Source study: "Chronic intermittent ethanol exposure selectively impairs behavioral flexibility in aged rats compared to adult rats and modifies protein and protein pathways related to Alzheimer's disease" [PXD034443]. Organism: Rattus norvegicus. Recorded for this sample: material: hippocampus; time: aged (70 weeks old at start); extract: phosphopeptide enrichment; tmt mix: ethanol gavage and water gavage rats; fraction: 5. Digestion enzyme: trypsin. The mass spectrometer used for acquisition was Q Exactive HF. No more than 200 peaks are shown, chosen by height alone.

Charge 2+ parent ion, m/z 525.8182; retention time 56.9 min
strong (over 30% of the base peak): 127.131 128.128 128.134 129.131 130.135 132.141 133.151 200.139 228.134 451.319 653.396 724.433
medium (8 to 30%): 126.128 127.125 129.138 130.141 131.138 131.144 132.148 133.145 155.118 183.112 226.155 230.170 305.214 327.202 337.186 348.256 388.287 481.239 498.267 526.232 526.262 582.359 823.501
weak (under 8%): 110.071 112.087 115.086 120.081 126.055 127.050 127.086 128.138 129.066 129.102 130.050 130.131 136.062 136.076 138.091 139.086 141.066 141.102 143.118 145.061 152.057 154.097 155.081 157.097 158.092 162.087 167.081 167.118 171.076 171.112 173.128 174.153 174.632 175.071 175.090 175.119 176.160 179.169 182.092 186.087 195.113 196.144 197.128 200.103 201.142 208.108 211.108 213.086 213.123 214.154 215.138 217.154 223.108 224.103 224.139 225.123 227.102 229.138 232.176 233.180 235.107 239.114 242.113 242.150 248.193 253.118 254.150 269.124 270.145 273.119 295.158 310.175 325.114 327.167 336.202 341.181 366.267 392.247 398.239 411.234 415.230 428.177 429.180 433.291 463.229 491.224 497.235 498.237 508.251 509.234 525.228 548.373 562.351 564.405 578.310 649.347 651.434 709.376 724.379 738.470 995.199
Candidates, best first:
1) NIVAAMK[TMTpro] (prob. 95%)
Modified residues: a TMTpro tag on K7
Error: -0.9 ppm
Bond coverage: 5 of 6
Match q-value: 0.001
From protein: Flavin reductase (NADPH) (Blvrb, A0A8I5ZUN1)
Residues: 93-99
Order not shown by the fragments: N1-I2
Matched peaks: y1 451.32 | y2 582.36 | y3 653.40 | y4 724.43 | y5 823.50 | b2 228.13 | b3 327.20 | b4 398.24 | b2-NH3 211.11 | b3-NH3 310.18 | a2 200.14 | int(VA-CO) 143.12 | int(VA) 171.11 | int(VAA) 242.15 | cleaved tag 305.21 | reporter 126.13 | reporter 127.13 | reporter 127.13 | reporter 128.13 | reporter 128.13 | reporter 128.14 | reporter 129.13 | reporter 129.14 | reporter 130.13 | reporter 130.14 | reporter 130.14 | reporter 131.14 | reporter 131.14 | reporter 132.14 | reporter 132.15 | reporter 133.15 | reporter 133.15 | a2 13C 201.14 | b2 13C 229.14